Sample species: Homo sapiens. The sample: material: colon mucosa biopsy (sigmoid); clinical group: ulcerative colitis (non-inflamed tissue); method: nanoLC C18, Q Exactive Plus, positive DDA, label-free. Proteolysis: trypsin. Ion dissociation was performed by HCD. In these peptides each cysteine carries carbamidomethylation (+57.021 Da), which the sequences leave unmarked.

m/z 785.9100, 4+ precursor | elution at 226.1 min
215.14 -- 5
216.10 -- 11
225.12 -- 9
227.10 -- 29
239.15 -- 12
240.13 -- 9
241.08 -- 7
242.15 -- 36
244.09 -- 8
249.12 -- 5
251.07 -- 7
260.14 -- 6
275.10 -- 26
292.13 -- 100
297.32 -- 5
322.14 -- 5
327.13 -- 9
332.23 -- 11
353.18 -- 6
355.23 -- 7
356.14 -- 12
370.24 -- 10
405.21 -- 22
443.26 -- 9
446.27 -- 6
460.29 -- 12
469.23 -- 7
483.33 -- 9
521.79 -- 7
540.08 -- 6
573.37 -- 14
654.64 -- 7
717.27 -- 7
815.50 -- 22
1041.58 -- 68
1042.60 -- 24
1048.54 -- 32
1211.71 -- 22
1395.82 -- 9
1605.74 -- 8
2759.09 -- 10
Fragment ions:
332.23 → y3+
460.29 → y4+
573.37 → y5+
815.50 → y7+
1041.58 → y9+
1395.82 → y13+
292.13 → b2+
405.21 → b3+
443.26 → y4-NH3+
275.10 → b2-NH3+
216.10 → internal QS
227.10 → internal PE
242.15 → internal QL
244.09 → internal EN
260.14 → internal MK
355.23 → internal LIQ
356.14 → internal PEE
370.24 → internal IQK
469.23 → internal LPEE
483.33 → internal LIQK
Peptide call: YQLQSQENFEAFMKAIGLPEELIQKGK picked at isotope +1
Confidence: fairly high, 90%
PTMs: none; Calculated monoisotopic mass: 3138.6060 Da; Share of listed intensity explained: 67%; Bond coverage: 8 of 26; Protein match: Fatty acid-binding protein, liver (FABP1, P07148); Residues: 7-33; Residues whose order the peaks leave open: Y1-Q2, Q4-K14, A15-L18, P19-E20, E21-L22, K25-K27